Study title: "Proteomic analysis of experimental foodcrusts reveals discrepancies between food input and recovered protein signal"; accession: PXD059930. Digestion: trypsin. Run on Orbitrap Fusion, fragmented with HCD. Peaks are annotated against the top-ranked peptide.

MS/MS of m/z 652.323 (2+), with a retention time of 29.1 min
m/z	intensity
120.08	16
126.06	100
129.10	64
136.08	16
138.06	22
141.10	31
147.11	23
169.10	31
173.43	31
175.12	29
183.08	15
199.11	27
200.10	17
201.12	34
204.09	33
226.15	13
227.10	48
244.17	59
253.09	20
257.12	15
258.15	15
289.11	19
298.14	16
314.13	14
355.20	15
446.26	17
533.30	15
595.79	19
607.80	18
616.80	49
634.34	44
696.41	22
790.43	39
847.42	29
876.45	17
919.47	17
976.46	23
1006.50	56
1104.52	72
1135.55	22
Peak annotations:
y1+ +K: 147.11
y4+ +GIE: 446.26
y5+ +S: 533.30
y6+ +T: 634.34
y8+ +GV: 790.43
y9+ +E: 919.47
y10+ +S: 1006.50
y11+ +E: 1135.55
y12++ +P: 616.80
b2+ +AP: 169.10
b3+ +E: 298.14
y1-H2O+: 129.10
y2-H2O+: 258.15
y12-H2O++: 607.80
a2+: 141.10
internal PES: 314.13
Ranked matches:
  APESEGVTSGIEK - 0.99
Elemental formula: C54H90N14O23
Species: Beta vulgaris
Order not shown by the fragments: G6-V7, G10-E12